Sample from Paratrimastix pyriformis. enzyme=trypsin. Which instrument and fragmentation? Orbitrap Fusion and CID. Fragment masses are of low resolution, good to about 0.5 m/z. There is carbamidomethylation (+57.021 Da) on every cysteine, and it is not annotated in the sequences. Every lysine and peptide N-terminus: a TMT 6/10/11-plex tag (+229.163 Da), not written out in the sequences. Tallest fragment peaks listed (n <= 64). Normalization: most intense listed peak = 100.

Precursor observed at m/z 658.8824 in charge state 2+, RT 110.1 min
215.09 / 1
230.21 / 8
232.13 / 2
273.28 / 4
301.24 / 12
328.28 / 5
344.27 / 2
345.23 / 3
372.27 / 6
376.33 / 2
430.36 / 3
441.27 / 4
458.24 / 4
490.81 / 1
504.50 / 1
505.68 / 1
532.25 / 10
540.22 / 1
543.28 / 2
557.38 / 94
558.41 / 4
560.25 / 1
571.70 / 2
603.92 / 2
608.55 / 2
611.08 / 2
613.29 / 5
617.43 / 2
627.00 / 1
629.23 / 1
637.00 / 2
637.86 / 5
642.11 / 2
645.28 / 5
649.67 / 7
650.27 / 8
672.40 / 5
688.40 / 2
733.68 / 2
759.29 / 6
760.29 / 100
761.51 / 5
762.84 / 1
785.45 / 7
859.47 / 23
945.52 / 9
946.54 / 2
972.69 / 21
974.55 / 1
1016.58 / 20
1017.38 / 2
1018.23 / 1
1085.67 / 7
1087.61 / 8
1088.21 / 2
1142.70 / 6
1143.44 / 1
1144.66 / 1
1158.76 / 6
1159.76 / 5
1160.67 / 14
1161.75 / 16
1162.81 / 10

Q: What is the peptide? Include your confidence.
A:
- AACLDVILGR, near certain

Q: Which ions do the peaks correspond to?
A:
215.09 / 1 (?)
230.21 / 8 (?)
232.13 / 2 (y2)
273.28 / 4 (a1)
301.24 / 12 (b1)
328.28 / 5 (?)
344.27 / 2 (?)
345.23 / 3 (y3)
372.27 / 6 (b2)
376.33 / 2 (?)
430.36 / 3 (?)
441.27 / 4 (y4-NH3)
458.24 / 4 (y4)
490.81 / 1 (?)
504.50 / 1 (?)
505.68 / 1 (?)
532.25 / 10 (b3)
540.22 / 1 (?)
543.28 / 2 (?)
557.38 / 94 (y5)
558.41 / 4 (y5+i)
560.25 / 1 (?)
571.70 / 2 (?)
603.92 / 2 (?)
608.55 / 2 (?)
611.08 / 2 (?)
613.29 / 5 (?)
617.43 / 2 (a4)
627.00 / 1 (?)
629.23 / 1 (?)
637.00 / 2 (?)
637.86 / 5 (?)
642.11 / 2 (?)
645.28 / 5 (b4)
649.67 / 7 (?)
650.27 / 8 (?)
672.40 / 5 (y6)
688.40 / 2 (?)
733.68 / 2 (?)
759.29 / 6 (?)
760.29 / 100 (b5)
761.51 / 5 (?)
762.84 / 1 (?)
785.45 / 7 (y7)
859.47 / 23 (b6)
945.52 / 9 (y8)
946.54 / 2 (y8+i)
972.69 / 21 (b7)
974.55 / 1 (?)
1016.58 / 20 (y9)
1017.38 / 2 (y9+i)
1018.23 / 1 (?)
1085.67 / 7 (b8)
1087.61 / 8 (?)
1088.21 / 2 (?)
1142.70 / 6 (b9)
1143.44 / 1 (?)
1144.66 / 1 (?)
1158.76 / 6 (?)
1159.76 / 5 (?)
1160.67 / 14 (?)
1161.75 / 16 (?)
1162.81 / 10 (?)